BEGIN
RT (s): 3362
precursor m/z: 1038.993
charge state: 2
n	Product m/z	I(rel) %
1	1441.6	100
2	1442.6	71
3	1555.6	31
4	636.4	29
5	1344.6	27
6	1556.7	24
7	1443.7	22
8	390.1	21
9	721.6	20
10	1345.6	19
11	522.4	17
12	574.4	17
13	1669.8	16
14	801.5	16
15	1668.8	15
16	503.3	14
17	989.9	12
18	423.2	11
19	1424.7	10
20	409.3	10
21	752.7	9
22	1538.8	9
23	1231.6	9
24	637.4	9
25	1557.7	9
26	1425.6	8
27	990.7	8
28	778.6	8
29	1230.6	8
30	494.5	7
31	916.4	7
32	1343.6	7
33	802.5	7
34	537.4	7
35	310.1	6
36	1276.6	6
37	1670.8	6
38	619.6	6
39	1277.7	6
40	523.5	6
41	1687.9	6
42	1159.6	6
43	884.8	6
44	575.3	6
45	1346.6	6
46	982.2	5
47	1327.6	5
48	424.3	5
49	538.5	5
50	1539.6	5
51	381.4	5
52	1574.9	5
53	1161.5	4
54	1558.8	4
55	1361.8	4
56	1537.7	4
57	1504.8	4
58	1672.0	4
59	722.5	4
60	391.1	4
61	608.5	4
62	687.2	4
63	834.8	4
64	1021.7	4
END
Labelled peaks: 390.1 y2 +Y(ph)K, 503.3 y3 +I, 574.4 y4 +A, 801.5 y6 +NL, 916.4 y7 +D, 1159.6 y8 +Y(ph), 1230.6 y9 +A, 1344.6 y10 +N, 1441.6 y11 +P, 721.6 y11++, 1555.6 y12 +N, 778.6 y12++, 1668.8 y13 +I, 989.9 y16++ +PIV, 310.1 b3 +VPI, 409.3 b4 +V, 522.4 b5 +I, 636.4 b6 +N, 1161.5 b10, 1276.6 b11 +D, 1574.9 b14 +NLA, 1687.9 b15 +I, 1327.6 y10-NH3, 1424.7 y11-NH3, 1537.7 y12-H2O, 619.6 b6-NH3, 381.4 a4, 494.5 a5, 608.5 a6, 391.1 y2 isotope, 523.5 b5 isotope, 575.3 y4 isotope, 637.4 b6 isotope, 802.5 y6 isotope, 1277.7 b11 isotope, 1345.6 y10 isotope, 1425.6 y11-NH3 isotope, 1442.6 y11 isotope, 1556.7 y12 isotope, 1669.8 y13 isotope
Best hit: VPIVINPNAY(ph)DNLAIY(ph)K [high]
Modified residues: phosphorylation on Y10 and phosphorylation on Y16 | Elemental formula: C90H143N21O31P2 | Calculated mass: 2075.9734 Da | Bond coverage: 13 of 16 | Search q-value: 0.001 | Protein match: Inactive tyrosine-protein kinase PEAK1 (PEAK1, Q9H792) | Location: 626-642 | Taxon: Homo sapiens | Observed mass: 2075.971 Da | Order not shown by the fragments: P2-I3, N12-L13, Y16-K17

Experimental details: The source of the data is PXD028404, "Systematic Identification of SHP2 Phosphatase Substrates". The specimen is from Homo sapiens. Protease for the digest: trypsin. Fragmentation: CID; instrument: LTQ Orbitrap Velos. Fragments were measured at unit resolution, so match them within 0.5 m/z.